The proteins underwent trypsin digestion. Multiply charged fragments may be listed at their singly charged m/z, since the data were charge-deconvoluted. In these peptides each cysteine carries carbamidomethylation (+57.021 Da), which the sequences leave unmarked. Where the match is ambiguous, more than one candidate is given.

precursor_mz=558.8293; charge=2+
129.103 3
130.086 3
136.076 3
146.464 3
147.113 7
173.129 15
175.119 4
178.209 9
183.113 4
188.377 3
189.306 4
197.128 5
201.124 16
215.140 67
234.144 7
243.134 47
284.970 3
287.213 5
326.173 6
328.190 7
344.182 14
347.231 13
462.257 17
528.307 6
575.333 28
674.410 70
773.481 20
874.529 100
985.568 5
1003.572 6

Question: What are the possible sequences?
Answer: LETVVLDLSK (almost certain)

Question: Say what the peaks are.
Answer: 129.10 [y1-H2O], 130.09 [y1-NH3], 147.11 [y1], 173.13 [internal TV-CO], 183.11 [internal TV-H2O], 201.12 [internal TV], 215.14 [a2], 234.14 [y2], 243.13 [b2], 326.17 [b3-H2O], 328.19 [internal VLD], 344.18 [b3], 347.23 [y3], 462.26 [y4], 575.33 [y5], 674.41 [y6], 773.48 [y7], 874.53 [y8], 985.57 [y9-H2O], 1003.57 [y9]

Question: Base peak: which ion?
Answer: m/z 874.529 is due to y8, that is, the last 8 residues (TVVLDLSK), charge 1+.

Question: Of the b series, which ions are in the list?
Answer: b2 and b3.

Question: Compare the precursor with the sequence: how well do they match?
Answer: A theoretical m/z of 558.8292 puts the error at +0.2 ppm.

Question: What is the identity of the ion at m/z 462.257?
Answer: The m/z 462.257 peak is y4, meaning the last 4 residues (DLSK), charge 1+.